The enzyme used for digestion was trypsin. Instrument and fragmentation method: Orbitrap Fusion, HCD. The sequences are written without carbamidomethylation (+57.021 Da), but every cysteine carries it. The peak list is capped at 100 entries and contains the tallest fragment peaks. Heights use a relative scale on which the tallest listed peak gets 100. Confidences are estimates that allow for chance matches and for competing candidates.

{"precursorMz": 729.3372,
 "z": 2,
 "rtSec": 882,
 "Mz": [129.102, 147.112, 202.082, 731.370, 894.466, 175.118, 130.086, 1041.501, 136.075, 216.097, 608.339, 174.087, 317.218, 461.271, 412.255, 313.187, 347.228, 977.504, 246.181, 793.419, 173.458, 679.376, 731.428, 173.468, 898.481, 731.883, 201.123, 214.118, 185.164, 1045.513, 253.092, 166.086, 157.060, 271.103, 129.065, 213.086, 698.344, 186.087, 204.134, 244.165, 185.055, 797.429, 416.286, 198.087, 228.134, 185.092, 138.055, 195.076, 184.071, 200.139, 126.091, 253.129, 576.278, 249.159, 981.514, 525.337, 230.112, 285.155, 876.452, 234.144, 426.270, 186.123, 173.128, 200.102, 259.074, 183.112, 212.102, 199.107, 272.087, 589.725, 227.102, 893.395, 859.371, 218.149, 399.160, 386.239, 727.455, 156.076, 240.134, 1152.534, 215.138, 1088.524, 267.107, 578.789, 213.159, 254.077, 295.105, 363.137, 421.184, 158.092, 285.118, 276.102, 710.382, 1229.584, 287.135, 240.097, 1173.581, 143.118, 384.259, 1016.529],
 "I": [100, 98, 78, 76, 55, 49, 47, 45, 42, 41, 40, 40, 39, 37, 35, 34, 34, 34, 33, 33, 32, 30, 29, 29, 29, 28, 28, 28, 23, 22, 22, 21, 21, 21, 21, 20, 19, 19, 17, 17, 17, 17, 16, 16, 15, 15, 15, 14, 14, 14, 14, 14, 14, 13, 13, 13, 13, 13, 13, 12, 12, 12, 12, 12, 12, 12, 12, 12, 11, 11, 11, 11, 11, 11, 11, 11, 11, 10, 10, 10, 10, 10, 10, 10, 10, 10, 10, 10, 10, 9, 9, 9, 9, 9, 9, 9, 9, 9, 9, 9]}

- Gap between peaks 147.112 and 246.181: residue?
  They sit 99.069 apart, and that matches valine (V) (residue mass 99.068).

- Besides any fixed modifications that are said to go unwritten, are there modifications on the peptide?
  Yes, oxidation on M5.

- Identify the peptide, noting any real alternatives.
  NSSQM[+15.9949]TNAFNTVK (prob. 99%)

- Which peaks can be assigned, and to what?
  129.10 is y1-H2O | 130.09 is y1-NH3 | 147.11 is y1 | 174.09 is a2 | 184.07 is b2-H2O | 185.06 is b2-NH3 | 202.08 is b2 | 246.18 is y2 | 271.10 is b3-H2O | 272.09 is b3-NH3 | 287.14 is internal TNA | 347.23 is y3 | 399.16 is b4-H2O | 461.27 is y4 | 576.28 is y10-H2O 2+ | 608.34 is y5 | 679.38 is y6 | 793.42 is y7 | 876.45 is y8-H2O | 894.47 is y8 | 977.50 is y9-CH4SO | 1041.50 is y9 | 1152.53 is y10-NH3

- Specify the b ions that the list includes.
  b2.

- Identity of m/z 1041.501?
  The ion at m/z 1041.501 is y9, corresponding to the last 9 residues (MTNAFNTVK), charge 1+.

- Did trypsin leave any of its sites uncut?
  No site was missed.